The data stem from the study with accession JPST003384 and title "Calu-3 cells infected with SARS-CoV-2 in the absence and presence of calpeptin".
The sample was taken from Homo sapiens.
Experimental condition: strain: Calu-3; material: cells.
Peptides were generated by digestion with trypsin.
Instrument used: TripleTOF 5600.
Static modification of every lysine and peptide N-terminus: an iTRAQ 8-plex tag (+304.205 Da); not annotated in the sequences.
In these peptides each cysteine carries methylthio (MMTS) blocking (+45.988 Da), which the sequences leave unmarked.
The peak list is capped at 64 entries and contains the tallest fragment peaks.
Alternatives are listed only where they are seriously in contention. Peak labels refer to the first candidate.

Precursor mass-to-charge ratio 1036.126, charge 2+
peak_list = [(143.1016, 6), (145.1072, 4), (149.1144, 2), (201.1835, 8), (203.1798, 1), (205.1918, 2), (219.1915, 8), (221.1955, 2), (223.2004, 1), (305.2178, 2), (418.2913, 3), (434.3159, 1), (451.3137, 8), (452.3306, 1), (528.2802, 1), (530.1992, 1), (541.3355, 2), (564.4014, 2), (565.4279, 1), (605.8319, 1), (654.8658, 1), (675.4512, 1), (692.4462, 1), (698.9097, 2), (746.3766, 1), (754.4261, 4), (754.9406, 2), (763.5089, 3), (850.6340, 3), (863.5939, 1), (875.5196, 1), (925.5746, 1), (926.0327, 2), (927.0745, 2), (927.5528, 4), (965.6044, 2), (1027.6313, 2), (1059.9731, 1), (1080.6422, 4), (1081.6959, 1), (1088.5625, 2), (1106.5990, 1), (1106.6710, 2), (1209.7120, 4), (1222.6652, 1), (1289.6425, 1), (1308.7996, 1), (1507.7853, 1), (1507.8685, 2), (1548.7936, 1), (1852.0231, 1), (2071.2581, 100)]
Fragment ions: 451.3137: y1; 564.4014: y2; 763.5089: y4; 418.2913: b1; 1080.6422: b4; 1209.7120: b5; 1507.8685: b8; 754.4261: b8^2; 1027.6313: p-17^2
Interpretation: LKDDEVAQLK, 0.90
Modifications: only the fixed ones; Calculated mass: 2070.2453 Da; Backbone bonds with an ion: 6 of 9; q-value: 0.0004; Protein match: L-lactate dehydrogenase B chain (LDHB, P07195); Protein positions: 309-318; Neutral mass: 2070.237 Da